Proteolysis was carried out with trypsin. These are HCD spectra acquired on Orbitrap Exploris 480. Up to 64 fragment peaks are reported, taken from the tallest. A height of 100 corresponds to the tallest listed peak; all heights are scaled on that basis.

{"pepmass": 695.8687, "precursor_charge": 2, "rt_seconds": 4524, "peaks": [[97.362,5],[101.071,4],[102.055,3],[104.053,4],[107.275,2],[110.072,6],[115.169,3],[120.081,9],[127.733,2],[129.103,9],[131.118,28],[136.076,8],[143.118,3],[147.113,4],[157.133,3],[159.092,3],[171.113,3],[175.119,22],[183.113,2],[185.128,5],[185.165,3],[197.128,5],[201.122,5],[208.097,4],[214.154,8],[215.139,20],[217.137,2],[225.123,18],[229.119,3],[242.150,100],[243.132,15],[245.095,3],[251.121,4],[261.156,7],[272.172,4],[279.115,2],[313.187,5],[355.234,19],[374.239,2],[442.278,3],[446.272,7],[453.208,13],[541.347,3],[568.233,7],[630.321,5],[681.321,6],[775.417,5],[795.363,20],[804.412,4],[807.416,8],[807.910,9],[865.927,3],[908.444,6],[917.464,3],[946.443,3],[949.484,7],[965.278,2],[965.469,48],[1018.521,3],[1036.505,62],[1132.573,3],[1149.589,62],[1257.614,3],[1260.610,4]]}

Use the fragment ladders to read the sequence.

From precursor m/z 695.8687 and charge 2+, the neutral mass comes to 1389.723 Da.

The y series goes from the C-terminus, and its starting value is water plus a proton (19.018):
y1 175.119: +156.101 = R
y3 453.208: +278.089 = a gap, perhaps D + Y, or F + M, or M + M(+15.99)
y4 568.233: +115.025 = D
y5 681.321: +113.088 = L/I
y6 795.363: +114.042 = N
y7 908.444: +113.081 = L/I
y8 965.469: +57.025 = G
y9 1036.505: +71.036 = A
y10 1149.589: +113.084 = L/I
Delta (MH+ - last y): 241.14 = a gap, perhaps L/I + Q

In the b series, reading runs from the N-terminus and begins at a proton (1.007):
b2 242.150: +241.143 = a gap, perhaps L/I + Q
b3 355.234: +113.084 = L/I

Reading, N- to C-terminus: <241.143>LAGLNLD<278.089>R (unresolved stretches are given as masses). Any L could be I.

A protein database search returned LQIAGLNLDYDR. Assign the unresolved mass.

LQ weighs 241.143, for the gap of 241.143.
YD weighs 278.090, for the gap of 278.089.
The peptide's calculated mass is 1389.725 Da.

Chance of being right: 99%
Fragment matches: b2 (242.150) | y9 (1036.505) | y10 (1149.589) | y8 (965.469) | y1 (175.119) | y6 (795.363) | b3 (355.234) | b2-NH3 (225.123) | y3 (453.208) | immonium Y (136.076) | a2 (214.154) | y4 (568.233) | y7 (908.444) | y5 (681.321) | internal-LD-CO (201.122) | internal-IA (185.128) | y11-H2O++ (630.321) | internal-QIA (313.187) | immonium Q (101.071) | y11-NH3 (1260.610) | internal-LD (229.119) | internal-GL-CO (143.118) | internal-GL (171.113) | internal-IA-CO (157.133)